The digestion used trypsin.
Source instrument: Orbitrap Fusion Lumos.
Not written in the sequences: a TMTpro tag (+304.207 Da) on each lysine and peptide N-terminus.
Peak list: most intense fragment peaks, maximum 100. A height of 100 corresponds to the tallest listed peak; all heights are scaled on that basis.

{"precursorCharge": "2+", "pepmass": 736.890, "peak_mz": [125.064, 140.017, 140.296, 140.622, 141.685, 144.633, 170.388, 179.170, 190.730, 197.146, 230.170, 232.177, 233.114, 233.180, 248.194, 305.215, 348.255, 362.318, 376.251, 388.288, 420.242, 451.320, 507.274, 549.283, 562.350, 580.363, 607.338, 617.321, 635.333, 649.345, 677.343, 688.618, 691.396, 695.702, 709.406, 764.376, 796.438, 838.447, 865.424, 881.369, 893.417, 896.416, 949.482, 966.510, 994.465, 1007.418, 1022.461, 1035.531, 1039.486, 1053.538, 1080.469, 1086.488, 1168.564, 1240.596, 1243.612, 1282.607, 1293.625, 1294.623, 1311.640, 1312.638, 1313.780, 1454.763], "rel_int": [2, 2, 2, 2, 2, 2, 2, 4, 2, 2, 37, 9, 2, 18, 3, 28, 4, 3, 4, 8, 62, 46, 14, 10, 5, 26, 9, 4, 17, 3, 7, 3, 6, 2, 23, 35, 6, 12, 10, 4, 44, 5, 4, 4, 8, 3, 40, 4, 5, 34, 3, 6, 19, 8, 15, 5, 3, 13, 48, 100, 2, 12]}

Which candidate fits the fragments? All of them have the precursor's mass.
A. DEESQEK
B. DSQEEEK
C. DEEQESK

The answer is B, DSQEEEK.

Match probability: 0.99
Assigned peaks: intact tag 305.22 | b1 420.24 | y1 451.32 | b2 507.27 | y2-H2O 562.35 | y2 580.36 | a3 607.34 | b3-H2O 617.32 | b3 635.33 | y3-H2O 691.40 | y3 709.41 | b4 764.38 | y4 838.45 | a5 865.42 | b5 893.42 | y5-NH3 949.48 | y5 966.51 | a6 994.47 | b6 1022.46 | y6-H2O 1035.53 | y6 1053.54